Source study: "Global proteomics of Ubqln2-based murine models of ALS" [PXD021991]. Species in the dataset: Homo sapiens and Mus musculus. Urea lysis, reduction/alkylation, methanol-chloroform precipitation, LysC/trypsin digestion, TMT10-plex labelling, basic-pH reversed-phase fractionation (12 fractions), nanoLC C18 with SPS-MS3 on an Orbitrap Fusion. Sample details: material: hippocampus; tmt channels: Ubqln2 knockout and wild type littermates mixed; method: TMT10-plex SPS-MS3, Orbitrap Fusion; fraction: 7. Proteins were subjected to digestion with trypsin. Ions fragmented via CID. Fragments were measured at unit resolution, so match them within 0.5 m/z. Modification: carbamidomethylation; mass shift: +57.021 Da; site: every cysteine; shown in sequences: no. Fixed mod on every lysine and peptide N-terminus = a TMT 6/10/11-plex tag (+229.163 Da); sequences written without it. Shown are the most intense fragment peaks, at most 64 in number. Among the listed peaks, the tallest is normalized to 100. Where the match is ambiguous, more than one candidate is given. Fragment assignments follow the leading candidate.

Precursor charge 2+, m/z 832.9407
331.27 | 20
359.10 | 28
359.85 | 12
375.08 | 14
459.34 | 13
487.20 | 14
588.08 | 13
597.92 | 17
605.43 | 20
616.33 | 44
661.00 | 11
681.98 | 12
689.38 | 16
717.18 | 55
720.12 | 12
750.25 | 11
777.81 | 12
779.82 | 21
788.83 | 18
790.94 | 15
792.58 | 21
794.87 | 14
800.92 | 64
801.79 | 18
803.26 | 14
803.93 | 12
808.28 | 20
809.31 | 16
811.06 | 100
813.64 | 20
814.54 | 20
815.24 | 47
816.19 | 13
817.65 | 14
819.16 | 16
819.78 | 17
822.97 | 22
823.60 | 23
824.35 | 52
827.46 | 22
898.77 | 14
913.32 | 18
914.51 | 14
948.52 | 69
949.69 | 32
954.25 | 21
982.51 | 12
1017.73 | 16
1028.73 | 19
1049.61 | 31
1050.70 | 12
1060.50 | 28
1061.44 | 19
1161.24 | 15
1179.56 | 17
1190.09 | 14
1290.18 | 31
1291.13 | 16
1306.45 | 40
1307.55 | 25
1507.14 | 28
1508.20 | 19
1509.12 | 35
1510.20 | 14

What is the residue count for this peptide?
Number of residues: 12.

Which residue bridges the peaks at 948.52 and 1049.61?
Gap of 101.09 observed, consistent with residue mass 101.05 for threonine (T).

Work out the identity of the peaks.
331.27 is a1+; 359.10 is b1+; 375.08 is y3+; 459.34 is a2+; 487.20 is b2+; 605.43 is y5+; 616.33 is b3+; 689.38 is a4+; 717.18 is b4+; 814.54 is b5+; 913.32 is b6+; 948.52 is y8+; 949.69 is y8+ isotope; 1049.61 is y9+; 1050.70 is y9+ isotope; 1060.50 is b7+; 1061.44 is b7+ isotope; 1306.45 is y11+; 1307.55 is y11+ isotope

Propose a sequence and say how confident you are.
EQETPVFTELSR (confident, 99%)

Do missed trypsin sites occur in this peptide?
Count: 0.